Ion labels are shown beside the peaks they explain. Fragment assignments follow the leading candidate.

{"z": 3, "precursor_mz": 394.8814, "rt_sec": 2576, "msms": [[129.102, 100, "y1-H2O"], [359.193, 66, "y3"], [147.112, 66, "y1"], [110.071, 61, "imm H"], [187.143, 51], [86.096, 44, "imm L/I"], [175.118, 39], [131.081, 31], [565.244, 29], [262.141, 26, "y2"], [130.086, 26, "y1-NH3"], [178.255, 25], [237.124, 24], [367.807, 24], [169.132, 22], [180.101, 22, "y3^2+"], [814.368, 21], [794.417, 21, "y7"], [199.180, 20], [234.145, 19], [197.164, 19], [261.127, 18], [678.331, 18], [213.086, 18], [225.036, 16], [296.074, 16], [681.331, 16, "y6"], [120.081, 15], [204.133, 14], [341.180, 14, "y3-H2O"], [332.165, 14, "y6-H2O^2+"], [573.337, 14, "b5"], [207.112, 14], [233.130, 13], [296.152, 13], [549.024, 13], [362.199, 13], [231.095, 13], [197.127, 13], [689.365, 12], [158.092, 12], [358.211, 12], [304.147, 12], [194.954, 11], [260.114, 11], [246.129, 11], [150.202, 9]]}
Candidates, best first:
1. KIM[Oxidation]LANHPDK | 99%
Chemical formula: C51H87N15O15S | Precursor mass error: -0.3 ppm | Matched intensity: 44% | Bond coverage: 6 of 9 | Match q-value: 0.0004 | Neutral mass: 1181.622 Da | Order not shown by the fragments: K1-M3, N6-H7

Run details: Enzyme used for proteolysis: trypsin. Fragmentation | HCD.